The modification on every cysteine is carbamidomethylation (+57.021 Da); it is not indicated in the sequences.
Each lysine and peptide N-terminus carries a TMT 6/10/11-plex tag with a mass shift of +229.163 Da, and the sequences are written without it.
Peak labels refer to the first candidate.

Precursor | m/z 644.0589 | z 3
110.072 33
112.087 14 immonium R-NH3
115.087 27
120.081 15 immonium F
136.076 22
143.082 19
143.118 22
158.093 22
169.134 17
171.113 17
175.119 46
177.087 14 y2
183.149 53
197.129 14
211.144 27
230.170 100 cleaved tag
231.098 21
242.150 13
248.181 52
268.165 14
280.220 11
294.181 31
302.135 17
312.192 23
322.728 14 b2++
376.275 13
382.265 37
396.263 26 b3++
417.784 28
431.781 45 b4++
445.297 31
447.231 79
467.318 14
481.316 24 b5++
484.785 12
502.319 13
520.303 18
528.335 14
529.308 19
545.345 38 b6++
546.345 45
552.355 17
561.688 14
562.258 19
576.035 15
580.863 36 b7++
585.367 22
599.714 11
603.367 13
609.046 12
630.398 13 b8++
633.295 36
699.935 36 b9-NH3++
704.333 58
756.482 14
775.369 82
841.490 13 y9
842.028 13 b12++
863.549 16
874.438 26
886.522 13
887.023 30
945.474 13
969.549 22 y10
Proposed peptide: KGFAVQAVRPVAAAS
How sure: very strong
Modifications: only the fixed ones | Elemental formula: C82[13C]8H150N22[15N]2O22 | Calculated monoisotopic mass: 1929.1566 Da | Matched intensity: 25% | Backbone bonds with an ion: 9 of 14 | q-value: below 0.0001 | Observed mass: 1929.155 Da | Residues whose order the peaks leave open: K1-G2, R9-A12, A14-S15

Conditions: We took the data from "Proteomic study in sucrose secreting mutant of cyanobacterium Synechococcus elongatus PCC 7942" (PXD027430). Species: Synechococcus elongatus PCC 7942 = FACHB-805. Sample details: strain: PCC 7942. Protein cleavage by trypsin. Mass spectrometer used: Q Exactive HF.